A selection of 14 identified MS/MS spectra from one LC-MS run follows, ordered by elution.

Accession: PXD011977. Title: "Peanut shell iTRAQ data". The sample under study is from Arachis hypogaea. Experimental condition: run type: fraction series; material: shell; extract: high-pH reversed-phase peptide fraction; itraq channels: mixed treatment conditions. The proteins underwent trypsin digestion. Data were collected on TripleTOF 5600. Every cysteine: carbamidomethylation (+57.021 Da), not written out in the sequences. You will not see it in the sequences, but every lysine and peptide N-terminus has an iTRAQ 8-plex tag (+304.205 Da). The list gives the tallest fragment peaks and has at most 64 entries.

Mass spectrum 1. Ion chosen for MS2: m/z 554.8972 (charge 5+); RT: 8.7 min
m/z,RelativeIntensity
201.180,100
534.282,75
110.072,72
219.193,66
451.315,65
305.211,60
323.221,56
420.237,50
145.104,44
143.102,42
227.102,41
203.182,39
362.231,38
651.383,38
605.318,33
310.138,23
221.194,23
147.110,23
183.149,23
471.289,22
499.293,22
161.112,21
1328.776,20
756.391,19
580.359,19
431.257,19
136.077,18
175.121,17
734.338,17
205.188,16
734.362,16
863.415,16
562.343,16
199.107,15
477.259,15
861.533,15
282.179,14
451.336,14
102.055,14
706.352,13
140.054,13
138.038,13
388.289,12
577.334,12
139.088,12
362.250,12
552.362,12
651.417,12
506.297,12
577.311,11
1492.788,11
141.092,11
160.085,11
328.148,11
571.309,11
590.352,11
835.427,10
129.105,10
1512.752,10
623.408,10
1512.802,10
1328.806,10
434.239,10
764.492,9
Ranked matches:
#1 DGGAEESEKPETAPIAEK (0.99)
Labelled peaks:
Imm-E: 102.06
int(API): 282.18
tag ion: 305.21
int(PET-H2O): 310.14
int(PET): 328.15
b1: 420.24
y1: 451.32
b2: 477.26
b3: 534.28
y2-H2O: 562.34
y2: 580.36
b4: 605.32
b5: 734.36
b9++: 756.39
y5: 861.53

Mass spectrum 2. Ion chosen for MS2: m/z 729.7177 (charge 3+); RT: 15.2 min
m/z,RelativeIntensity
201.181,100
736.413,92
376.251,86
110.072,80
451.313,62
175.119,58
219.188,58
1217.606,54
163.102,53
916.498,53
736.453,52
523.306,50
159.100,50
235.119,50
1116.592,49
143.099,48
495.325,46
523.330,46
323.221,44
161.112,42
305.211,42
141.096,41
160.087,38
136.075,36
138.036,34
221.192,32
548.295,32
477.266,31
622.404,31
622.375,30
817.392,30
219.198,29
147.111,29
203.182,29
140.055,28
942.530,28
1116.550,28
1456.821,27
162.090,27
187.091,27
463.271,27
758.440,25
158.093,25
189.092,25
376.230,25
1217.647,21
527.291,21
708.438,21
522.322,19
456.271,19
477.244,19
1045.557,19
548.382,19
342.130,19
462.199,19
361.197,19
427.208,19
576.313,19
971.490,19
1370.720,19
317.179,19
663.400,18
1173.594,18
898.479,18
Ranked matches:
#1 AFVNPHTAEVSEQLGQR (0.90)
Labelled peaks:
Imm-H: 110.07
y1-NH3: 158.09
y1: 175.12
tag ion: 305.21
b1: 376.25
b6-NH3++: 477.27
a2: 495.33
b2: 523.31
b7-H2O++: 527.29
b3: 622.38
b4: 736.41
y8-H2O: 898.48
y8: 916.50
y10: 1116.55
y11: 1217.61
b10: 1370.72

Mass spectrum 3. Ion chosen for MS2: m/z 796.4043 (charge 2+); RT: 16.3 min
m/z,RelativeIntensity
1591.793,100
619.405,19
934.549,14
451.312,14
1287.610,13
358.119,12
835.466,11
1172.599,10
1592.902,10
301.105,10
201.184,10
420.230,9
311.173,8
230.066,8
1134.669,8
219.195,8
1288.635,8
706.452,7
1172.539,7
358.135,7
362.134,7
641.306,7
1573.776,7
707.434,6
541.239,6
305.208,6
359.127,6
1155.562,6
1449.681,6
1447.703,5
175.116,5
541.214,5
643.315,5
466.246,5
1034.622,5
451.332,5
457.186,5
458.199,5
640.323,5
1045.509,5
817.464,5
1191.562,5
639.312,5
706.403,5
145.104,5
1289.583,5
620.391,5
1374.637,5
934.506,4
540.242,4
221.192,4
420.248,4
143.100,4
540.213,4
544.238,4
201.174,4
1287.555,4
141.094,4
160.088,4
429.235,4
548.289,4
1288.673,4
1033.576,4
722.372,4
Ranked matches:
#1 DQSSYLQGFSR (0.90)
Labelled peaks:
y1: 175.12
y4: 466.25
b2: 548.29
b4: 722.37
y10-NH3: 1155.56
p: 1591.79

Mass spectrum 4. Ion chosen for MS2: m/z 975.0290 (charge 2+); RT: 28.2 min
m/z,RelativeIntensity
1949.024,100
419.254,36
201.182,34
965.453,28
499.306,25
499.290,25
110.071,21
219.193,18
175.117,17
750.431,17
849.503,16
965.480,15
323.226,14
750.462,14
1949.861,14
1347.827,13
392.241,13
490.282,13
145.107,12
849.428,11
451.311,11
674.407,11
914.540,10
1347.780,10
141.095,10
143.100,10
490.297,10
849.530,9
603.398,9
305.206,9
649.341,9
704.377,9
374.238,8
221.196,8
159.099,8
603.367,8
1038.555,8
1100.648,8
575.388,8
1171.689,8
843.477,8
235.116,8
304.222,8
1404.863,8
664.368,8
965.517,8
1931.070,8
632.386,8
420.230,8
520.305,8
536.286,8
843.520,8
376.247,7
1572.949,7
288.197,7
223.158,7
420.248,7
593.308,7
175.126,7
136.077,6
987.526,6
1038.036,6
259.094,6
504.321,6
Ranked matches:
#1 SQEEAWAAGGSGILLR (0.90)
Labelled peaks:
y1: 175.12
b1: 392.24
b2: 520.31
b3: 649.34
y9: 843.52
b5: 849.43
y10: 914.54
p: 1949.02

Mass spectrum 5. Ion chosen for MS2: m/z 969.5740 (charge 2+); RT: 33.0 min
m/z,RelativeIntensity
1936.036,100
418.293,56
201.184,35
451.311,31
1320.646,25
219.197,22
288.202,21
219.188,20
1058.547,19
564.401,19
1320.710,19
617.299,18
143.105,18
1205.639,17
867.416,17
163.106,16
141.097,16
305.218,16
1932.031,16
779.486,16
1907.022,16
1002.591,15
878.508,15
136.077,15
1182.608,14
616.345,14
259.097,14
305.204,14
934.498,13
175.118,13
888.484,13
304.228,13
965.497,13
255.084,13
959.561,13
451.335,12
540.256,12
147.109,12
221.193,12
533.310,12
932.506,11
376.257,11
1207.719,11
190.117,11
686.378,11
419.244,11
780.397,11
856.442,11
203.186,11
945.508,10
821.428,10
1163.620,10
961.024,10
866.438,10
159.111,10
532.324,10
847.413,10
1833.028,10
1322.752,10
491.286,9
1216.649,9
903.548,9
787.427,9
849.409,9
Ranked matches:
#1 LPTDDSLLSQIK (0.90)
Labelled peaks:
b1: 418.29
y1: 451.31
y2: 564.40
y4: 779.49
y8: 1207.72
y9: 1322.75

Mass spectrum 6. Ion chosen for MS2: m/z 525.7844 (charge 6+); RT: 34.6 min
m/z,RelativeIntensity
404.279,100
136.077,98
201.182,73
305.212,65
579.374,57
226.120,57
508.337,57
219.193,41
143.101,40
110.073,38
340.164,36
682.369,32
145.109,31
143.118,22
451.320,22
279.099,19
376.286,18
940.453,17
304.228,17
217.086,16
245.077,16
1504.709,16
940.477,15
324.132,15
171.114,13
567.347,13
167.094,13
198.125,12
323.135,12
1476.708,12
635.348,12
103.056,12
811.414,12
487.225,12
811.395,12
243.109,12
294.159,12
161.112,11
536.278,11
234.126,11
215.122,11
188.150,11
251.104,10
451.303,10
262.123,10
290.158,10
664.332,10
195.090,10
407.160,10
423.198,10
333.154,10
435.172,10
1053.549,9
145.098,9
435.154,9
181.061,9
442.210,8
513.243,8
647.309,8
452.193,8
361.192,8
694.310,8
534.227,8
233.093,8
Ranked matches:
#1 VYDEELQEGHVLVVPQNFAVAGK (0.90)
Labelled peaks:
Imm-H: 110.07
Imm-Y: 136.08
tag ion: 305.21
int(EGH): 324.13
int(NFA): 333.15
a1: 376.29
b1: 404.28
int(EGHV): 423.20
y1: 451.32
int(PQNF): 487.23
y2: 508.34
b2: 567.35
y3: 579.37
b3: 682.37
b4: 811.41
b5: 940.45
b6: 1053.55
b10: 1504.71

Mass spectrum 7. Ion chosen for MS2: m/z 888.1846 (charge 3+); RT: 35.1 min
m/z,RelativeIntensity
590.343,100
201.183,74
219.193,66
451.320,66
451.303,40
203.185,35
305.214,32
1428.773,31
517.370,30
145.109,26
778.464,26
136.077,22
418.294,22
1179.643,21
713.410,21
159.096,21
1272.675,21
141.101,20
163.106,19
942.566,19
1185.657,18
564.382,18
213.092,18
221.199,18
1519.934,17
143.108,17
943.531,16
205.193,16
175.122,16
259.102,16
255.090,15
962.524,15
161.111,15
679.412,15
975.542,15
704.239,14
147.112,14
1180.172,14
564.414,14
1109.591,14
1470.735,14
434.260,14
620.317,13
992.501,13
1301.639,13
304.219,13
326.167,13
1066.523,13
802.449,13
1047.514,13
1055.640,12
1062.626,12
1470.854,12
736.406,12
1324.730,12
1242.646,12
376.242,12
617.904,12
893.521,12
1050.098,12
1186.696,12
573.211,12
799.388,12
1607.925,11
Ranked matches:
#1 VLGKLDGVESYDVDLK (0.90)
Labelled peaks:
Imm-Y: 136.08
tag ion: 305.21
y1: 451.32
b2: 517.37
y2: 564.41
b6++: 617.90
y5: 893.52
b14++: 1050.10
y8: 1272.68
y10: 1428.77
b9: 1519.93

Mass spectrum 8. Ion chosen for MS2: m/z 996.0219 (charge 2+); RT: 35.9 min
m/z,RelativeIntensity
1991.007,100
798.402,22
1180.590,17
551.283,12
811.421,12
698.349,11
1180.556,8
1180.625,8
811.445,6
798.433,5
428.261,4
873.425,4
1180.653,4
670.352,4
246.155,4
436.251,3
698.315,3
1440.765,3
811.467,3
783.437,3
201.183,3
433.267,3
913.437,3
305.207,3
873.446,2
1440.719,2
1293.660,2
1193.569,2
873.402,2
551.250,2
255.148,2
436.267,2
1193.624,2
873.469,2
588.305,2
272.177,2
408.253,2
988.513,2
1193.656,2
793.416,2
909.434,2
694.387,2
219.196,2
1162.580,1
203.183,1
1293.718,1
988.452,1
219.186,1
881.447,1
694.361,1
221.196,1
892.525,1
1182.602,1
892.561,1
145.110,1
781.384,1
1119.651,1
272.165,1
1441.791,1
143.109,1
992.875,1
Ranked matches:
#1 MDFIPGIDGPSEGVPR (0.99)
Labelled peaks:
y2-NH3: 255.15
y2: 272.18
a1: 408.25
y4: 428.26
b1: 436.25
b2: 551.28
a3: 670.35
b3: 698.35
y8-NH3: 781.38
a4: 783.44
b4-H2O: 793.42
y8: 798.40
b4: 811.42
y9: 913.44
y12-H2O: 1162.58
y12: 1180.59
b8: 1193.62
y13: 1293.66
y14: 1440.77
p: 1991.01

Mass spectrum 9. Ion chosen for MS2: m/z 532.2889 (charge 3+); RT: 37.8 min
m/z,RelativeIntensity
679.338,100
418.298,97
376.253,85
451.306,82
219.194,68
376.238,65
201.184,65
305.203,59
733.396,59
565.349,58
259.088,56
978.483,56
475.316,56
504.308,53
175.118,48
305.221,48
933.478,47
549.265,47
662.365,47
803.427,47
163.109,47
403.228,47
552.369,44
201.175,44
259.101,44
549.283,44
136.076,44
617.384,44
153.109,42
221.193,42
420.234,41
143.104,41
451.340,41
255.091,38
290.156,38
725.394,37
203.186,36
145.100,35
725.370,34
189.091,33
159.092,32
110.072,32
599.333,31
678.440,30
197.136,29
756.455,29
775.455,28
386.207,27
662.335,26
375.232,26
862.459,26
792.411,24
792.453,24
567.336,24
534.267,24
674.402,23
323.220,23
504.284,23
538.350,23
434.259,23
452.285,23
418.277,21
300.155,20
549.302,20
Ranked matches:
#1 DEIAEAISVMGR (0.90)
Labelled peaks:
y1: 175.12
b1: 420.23
b2: 549.28
b3: 662.37
b4: 733.40
b5: 862.46
b6: 933.48

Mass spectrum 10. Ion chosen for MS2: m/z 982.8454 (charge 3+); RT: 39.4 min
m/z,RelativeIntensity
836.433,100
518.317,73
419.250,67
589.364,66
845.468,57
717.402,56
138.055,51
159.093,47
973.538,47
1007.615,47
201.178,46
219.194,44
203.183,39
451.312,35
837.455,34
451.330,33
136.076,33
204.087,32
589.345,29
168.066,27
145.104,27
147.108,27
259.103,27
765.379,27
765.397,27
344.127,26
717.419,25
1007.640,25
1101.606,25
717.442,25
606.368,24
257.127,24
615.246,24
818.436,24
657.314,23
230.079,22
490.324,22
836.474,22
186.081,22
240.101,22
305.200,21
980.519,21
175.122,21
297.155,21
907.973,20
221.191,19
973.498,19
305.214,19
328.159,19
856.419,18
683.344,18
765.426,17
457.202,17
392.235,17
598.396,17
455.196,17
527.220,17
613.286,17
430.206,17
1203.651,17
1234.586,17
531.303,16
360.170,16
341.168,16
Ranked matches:
#1 NVAQQQQTGGAADQLASLSLNDNLVS (0.90)
Labelled peaks:
tag ion: 305.21
int(AQQ): 328.16
b1: 419.25
int(LNDN): 457.20
a2: 490.32
b2: 518.32
b3: 589.36
b4: 717.42
b5: 845.47
b6: 973.54
b7: 1101.61

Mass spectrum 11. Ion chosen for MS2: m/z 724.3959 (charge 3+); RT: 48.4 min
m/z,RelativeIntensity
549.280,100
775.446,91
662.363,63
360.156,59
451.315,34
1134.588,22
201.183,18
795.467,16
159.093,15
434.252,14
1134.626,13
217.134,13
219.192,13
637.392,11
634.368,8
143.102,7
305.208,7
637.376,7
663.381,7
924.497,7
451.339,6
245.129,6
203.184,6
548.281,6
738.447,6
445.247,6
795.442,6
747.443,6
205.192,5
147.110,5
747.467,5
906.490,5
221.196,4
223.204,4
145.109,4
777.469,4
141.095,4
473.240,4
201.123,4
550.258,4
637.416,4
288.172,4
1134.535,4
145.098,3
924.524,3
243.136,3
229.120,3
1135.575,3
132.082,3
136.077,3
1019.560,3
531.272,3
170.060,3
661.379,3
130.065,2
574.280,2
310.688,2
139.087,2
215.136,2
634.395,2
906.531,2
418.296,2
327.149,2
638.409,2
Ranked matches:
#1 EDILPFDIEGTWK (0.99)
Labelled peaks:
Imm-W: 159.09
int(PF-CO): 217.13
int(PF): 245.13
tag ion: 305.21
y2-NH3++: 310.69
b1: 434.25
y1: 451.32
b2-H2O: 531.27
b2: 549.28
a3: 634.37
y2: 637.39
b3: 662.36
y3: 738.45
b4: 775.45
y4: 795.47
y5-H2O: 906.49
y5: 924.50
b6: 1019.56
b7: 1134.59
y7-NH3: 1135.58

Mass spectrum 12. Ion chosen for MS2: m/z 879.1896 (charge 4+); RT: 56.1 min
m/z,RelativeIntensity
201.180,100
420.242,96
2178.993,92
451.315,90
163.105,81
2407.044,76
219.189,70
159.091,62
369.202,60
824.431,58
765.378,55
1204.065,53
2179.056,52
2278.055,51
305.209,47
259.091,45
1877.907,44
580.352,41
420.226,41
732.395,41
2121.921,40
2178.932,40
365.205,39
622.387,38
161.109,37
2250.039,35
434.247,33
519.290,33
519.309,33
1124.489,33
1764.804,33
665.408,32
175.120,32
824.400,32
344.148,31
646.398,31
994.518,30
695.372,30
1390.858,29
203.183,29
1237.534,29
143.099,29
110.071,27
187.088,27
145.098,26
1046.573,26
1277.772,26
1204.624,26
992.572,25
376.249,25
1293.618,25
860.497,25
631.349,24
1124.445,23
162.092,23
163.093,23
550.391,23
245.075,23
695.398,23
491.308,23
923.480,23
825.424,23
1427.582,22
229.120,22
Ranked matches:
#1 DVMDEDDLIERELEDGVELAVEDEK (0.99)
Labelled peaks:
b1: 420.24
y1: 451.32
a2: 491.31
b2: 519.31
y2: 580.35
y3: 695.40
b4: 765.38
y4: 824.43
y6: 994.52
b7: 1124.49
b18++: 1204.07
b8: 1237.53
b12: 1764.80
b13: 1877.91
b16: 2178.99
b17: 2278.06

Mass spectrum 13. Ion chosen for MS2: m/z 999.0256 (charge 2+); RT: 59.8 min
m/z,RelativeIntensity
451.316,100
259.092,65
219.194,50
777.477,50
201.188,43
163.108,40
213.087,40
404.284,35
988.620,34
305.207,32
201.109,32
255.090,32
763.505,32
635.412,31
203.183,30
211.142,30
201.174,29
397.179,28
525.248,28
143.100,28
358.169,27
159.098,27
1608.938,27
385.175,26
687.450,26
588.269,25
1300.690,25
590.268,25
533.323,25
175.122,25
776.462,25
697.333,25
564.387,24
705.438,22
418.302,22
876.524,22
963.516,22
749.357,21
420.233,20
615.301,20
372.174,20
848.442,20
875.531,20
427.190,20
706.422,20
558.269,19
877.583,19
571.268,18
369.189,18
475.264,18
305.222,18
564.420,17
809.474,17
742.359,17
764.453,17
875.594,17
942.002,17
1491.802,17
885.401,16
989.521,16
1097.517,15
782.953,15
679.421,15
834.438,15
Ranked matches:
#1 DLYINSAVQVDVSGGR (0.90)
Labelled peaks:
y1: 175.12
b1: 420.23
y5: 475.26
b2: 533.32
b4: 809.47

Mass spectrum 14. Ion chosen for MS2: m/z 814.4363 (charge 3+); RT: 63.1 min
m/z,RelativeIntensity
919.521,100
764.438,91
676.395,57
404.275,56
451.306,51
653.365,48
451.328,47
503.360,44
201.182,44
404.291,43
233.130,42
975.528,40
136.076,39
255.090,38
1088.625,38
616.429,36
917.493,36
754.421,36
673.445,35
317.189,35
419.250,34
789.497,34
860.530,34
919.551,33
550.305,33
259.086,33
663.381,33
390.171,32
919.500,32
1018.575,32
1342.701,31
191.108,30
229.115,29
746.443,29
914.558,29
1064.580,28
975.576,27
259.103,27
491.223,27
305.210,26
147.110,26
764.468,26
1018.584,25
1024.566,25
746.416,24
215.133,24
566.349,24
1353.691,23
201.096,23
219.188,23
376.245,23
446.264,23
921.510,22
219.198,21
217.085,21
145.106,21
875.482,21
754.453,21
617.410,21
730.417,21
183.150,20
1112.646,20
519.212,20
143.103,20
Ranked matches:
#1 ASSLTPYEEALDALSSLITR (0.90)
Labelled peaks:
Imm-Y: 136.08
tag ion: 305.21
b1: 376.25
b3: 550.31
b4: 663.38
y6: 676.40
b5-H2O: 746.44
b5: 764.44
y7: 789.50
y8: 860.53
y9: 975.53
b7: 1024.57
y10: 1088.63
b10: 1353.69
Likely also present: VVIGMDVAASEFYTSDK (3+), giving b3 616.43, y4 754.42, b6 919.52, b7 1018.58